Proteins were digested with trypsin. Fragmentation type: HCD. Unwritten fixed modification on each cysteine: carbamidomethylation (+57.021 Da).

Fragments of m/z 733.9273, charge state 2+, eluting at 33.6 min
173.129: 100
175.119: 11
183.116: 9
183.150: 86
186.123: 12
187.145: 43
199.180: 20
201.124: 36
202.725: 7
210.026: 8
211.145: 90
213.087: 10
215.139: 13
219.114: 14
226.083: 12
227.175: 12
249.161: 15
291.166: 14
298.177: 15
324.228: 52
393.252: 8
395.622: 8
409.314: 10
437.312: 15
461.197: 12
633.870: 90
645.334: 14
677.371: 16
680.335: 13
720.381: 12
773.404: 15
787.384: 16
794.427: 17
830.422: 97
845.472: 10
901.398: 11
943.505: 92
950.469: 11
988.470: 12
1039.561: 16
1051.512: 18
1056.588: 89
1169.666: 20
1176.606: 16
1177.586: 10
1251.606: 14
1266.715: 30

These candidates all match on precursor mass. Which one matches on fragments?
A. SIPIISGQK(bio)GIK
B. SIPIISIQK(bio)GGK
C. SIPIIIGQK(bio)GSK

It is C, SIPIIIGQK(bio)GSK. b and y ions matched to peaks: 7 for A, 7 for B and 11 for C.

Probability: 0.90
Peak annotations: y3 291.166, y4 645.334, y5 773.404, y6 830.422, y7 943.505, y8 1056.588, y9 1169.666, y10 1266.715, y10^2+ 633.870, b2 201.124, b3 298.177, y8-17 1039.561, b2-18 183.116, b4-18 393.252, a2 173.129, internal IP-28 183.150, internal II-28 199.180, internal IP 211.145, internal II 227.175, internal IPI 324.228, internal IPII 437.312